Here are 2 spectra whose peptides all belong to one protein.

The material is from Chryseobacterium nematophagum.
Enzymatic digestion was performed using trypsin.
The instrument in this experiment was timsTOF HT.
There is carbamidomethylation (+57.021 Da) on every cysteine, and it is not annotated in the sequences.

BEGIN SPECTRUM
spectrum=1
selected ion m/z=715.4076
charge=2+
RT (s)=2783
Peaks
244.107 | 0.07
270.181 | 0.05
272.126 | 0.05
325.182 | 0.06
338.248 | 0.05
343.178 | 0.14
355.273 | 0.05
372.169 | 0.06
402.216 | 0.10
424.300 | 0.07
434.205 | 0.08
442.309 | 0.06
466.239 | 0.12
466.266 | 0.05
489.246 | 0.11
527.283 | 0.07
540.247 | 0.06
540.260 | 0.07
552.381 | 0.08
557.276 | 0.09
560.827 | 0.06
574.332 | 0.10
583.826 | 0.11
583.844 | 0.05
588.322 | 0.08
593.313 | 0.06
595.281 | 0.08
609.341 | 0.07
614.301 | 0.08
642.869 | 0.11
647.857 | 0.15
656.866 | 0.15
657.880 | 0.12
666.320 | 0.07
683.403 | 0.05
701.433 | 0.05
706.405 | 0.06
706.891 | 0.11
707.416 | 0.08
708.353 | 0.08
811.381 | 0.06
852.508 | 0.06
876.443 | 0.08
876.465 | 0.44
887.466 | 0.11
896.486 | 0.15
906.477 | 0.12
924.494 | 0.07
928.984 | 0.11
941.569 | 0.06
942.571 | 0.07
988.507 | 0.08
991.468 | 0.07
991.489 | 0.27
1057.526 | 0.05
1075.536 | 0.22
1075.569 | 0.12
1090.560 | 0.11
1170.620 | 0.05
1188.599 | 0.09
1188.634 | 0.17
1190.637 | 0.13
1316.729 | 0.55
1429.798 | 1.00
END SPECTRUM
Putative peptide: IKLSTGELVSHFV
Certainty: 0.99
Peak assignments:
* 1316.729 = y(12)
* 1075.536 = y(10)
* 1188.634 = y(11)
* 656.866 = b(12)²⁺
* 647.857 = b(12)-H2O²⁺
* 706.891 = precursor-NH3²⁺
* 489.246 = y(4)
* 887.466 = y(8)
* 574.332 = b(11)-H2O²⁺
* 402.216 = y(3)
* 988.507 = y(9)
* 588.322 = y(5)
* 942.571 = b(9) 13C
* 442.309 = b(4)
* 706.405 = precursor-H2O²⁺
* 941.569 = b(9)
* 372.169 = SHF internal
* 1170.620 = y(11)-H2O
* 1057.526 = y(10)-H2O
* 338.248 = b(3)-NH3
* 355.273 = b(3)

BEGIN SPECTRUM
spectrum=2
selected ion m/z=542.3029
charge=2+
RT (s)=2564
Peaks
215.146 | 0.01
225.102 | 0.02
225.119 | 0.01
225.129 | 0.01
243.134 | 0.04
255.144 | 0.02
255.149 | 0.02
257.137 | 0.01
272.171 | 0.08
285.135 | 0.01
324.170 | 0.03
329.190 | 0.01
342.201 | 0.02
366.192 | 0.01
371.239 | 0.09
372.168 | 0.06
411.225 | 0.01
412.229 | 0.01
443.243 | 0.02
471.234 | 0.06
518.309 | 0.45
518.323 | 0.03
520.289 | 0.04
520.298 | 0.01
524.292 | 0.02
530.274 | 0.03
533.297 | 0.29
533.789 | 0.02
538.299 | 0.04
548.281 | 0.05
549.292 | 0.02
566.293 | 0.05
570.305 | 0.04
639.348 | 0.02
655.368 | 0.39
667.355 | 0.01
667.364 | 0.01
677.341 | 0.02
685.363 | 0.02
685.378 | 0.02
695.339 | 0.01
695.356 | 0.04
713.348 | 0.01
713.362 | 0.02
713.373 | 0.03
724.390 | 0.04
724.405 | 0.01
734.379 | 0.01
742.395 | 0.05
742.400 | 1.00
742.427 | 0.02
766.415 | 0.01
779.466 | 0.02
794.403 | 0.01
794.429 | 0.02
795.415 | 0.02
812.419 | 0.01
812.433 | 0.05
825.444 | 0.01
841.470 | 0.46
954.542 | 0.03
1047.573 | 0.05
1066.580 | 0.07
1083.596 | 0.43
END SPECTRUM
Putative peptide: ELVSHFVPR
Certainty: 0.99
Peak assignments:
* 742.400 = y(6)
* 841.470 = y(7)
* 518.309 = y(4)
* 1083.596 = precursor
* 655.368 = y(5)
* 533.297 = precursor-H2O²⁺
* 371.239 = y(3)
* 272.171 = y(2)
* 471.234 = VSHF internal
* 372.168 = SHF internal
* 566.293 = b(5)
* 548.281 = b(5)-H2O
* 812.433 = b(7)
* 724.390 = y(6)-H2O
* 695.356 = b(6)-H2O
* 538.299 = a(5)
* 243.134 = b(2)
* 954.542 = y(8)
* 713.362 = b(6)
* 255.144 = y(2)-NH3
* 533.789 = precursor-NH3²⁺
* 342.201 = b(3)
* 794.429 = b(7)-H2O
* 685.363 = a(6)
* 412.229 = y(7)-H2O²⁺
* 285.135 = HF internal
* 411.225 = b(4)-H2O
* 257.137 = HF-CO internal

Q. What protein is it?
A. Uncharacterized protein (D1632_05035, A0A3M7LFH3).

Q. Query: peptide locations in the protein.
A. IKLSTGELVSHFV (639-651), ELVSHFVPR (645-653).

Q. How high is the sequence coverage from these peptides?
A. 15 of 733 amino acid residues (2%).